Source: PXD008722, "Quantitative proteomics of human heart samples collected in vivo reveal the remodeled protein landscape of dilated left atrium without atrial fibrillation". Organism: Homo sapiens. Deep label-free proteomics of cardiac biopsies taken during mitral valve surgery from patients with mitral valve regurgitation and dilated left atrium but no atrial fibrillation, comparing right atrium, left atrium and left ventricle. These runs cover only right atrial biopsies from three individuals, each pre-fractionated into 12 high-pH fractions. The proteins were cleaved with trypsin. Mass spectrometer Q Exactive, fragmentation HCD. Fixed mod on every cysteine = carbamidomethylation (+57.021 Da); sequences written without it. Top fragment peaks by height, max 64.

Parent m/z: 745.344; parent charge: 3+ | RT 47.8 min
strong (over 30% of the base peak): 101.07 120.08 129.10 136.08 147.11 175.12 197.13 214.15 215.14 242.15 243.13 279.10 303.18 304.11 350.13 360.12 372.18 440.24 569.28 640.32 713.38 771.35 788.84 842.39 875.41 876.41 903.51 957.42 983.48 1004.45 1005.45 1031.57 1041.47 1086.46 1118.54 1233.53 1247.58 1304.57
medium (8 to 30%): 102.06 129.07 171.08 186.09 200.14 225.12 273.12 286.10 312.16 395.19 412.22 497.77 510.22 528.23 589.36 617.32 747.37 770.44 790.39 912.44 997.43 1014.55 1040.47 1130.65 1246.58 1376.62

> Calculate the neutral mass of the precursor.
2233.010 Da, where the mass equals 3 times (m/z − 1.00728).

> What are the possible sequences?
QLSTDLSGQAFEDAMAEHQR [99%]

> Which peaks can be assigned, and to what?
y1 175.12 | y2 303.18 | y3 440.24 | y4 569.28 | y5 640.32 | y6 771.35 | y7 842.39 | y8 957.42 | y9 1086.46 | y10 1233.53 | y11 1304.57 | y14 2+ 788.84 | b2 242.15 | b2-NH3 225.12 | b3-NH3 312.16 | b4-H2O 412.22 | b5-NH3 528.23 | b9-H2O 912.44 | b10-H2O 983.48 | a1 101.07 | a2 214.15 | internal GQ 186.09 | internal SGQ 273.12 | internal STD-H2O 286.10 | internal STD 304.11 | imm. E 102.06 | imm. F 120.08
Looks chimeric with: IEELEEEIEAER, 2+, precursor 744.86. Ions: b2 243.13 | b3 372.18 | y5 617.32 | y7 875.41 | y8 1004.45 | y10 1246.58